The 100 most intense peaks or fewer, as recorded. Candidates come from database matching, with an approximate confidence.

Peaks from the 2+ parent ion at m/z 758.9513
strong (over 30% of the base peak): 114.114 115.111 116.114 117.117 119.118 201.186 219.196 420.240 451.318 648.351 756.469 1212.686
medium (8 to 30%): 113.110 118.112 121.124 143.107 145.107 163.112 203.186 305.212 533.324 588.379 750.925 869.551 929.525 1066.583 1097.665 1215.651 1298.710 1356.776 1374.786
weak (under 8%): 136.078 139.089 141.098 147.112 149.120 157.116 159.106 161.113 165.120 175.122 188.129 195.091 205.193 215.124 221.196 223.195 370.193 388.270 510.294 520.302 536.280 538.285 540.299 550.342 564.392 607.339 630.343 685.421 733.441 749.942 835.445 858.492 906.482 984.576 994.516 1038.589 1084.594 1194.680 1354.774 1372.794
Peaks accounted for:
reporter	113.11
reporter	114.11
reporter	115.11
reporter	116.11
reporter	117.12
reporter	118.11
reporter	119.12
whole tag	305.21
b1	420.24
y1	451.32
b2	533.32
y2	588.38
b3-H2O	630.34
b3	648.35
precursor-H2O^2	749.94
y4	756.47
b5	858.49
y5	869.55
b6	929.53
y6	984.58
a7	1038.59
b7	1066.58
y7	1097.67
Assignment: (+304.21)-DLDLPAHK(+304.21) (99%)
Mods: an iTRAQ 8-plex tag on the N-terminus and an iTRAQ 8-plex tag on K8; Calculated monoisotopic mass: 1515.8871 Da; Neutral mass: 1515.888 Da; Order not fixed by the main ion series: none

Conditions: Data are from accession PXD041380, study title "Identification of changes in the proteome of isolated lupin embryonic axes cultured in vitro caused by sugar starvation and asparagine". The study's record names Lupinus albus and Lupinus mutabilis. The proteins had been digested by trypsin. Run on Q Exactive.